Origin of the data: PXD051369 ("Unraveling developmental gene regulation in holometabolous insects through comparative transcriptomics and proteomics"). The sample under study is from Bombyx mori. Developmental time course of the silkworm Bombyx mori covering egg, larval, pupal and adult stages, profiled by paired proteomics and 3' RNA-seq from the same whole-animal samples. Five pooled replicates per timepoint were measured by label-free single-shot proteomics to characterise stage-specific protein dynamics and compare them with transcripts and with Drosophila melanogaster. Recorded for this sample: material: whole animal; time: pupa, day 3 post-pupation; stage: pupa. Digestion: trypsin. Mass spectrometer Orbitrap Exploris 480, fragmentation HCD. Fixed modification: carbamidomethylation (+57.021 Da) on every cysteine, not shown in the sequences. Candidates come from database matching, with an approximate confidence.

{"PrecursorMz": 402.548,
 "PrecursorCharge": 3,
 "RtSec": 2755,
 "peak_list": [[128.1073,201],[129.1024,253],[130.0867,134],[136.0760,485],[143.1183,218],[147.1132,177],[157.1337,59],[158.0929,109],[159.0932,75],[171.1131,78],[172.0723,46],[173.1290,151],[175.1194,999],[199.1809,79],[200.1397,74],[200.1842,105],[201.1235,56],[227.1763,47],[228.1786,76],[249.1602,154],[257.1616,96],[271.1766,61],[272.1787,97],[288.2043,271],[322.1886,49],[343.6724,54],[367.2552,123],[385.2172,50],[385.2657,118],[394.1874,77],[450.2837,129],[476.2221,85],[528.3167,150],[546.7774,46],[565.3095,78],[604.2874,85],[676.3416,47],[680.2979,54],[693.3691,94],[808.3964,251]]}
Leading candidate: IGGGIDQDFRK (99%)
Explained intensity: 29%
Bonds covered: 7 of 10
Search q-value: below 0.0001
Organism: Bombyx mori
Peak identities: y1-H2O (129.1024), y1-NH3 (130.0867), a2 (143.1183), y1 (147.1132), b2 (171.1131), GGG internal (172.0723), a3 (200.1397), y3 (450.2837), y10 2+ (546.7774), y4 (565.3095), y5-NH3 (676.3416), y5 (693.3691), y6 (808.3964)